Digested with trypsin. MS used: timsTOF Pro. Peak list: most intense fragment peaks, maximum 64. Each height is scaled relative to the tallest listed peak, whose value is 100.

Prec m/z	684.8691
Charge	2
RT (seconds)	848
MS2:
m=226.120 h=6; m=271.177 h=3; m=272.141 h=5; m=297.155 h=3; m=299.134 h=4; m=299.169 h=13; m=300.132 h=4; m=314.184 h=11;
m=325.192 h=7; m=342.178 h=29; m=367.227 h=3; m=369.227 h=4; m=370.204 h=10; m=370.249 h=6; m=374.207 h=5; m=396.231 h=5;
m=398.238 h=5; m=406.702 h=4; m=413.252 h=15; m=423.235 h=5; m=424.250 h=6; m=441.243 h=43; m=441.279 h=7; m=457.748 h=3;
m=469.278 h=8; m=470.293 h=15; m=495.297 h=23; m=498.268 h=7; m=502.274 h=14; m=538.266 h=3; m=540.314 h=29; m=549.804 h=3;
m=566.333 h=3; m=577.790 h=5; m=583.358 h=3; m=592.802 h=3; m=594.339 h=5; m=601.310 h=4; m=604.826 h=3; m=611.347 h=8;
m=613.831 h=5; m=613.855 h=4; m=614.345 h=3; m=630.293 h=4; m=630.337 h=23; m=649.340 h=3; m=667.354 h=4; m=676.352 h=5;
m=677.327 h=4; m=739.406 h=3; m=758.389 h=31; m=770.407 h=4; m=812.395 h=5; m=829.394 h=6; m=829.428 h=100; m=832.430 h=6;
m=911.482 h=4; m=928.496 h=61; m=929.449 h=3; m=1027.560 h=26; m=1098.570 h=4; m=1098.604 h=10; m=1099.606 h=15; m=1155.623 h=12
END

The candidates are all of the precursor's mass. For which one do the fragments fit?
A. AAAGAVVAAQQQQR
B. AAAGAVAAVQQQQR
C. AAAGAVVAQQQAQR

The answer is C. How many b and y ions does each candidate match? 13 for A, 9 for B and 16 for C.

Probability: 0.99
Explained peaks: y7 = 829.43, y8 = 928.50, b6 = 441.24, y6 = 758.39, b5 = 342.18, b7 = 540.31, y9 = 1027.56, y5 = 630.34, a6 = 413.25, y4 = 502.27, int. VAQ = 299.17, y11 = 1155.62, a5 = 314.18, y10 = 1098.60, b8 = 611.35, y12^2 = 613.83, parent-NH3^2 = 676.35, y7-NH3 = 812.40, int. VVAQ = 398.24, b6-H2O = 423.24, y8-NH3 = 911.48, y7-NH3^2 = 406.70, a8 = 583.36, y13^2 = 649.34, y10^2 = 549.80, b9 = 739.41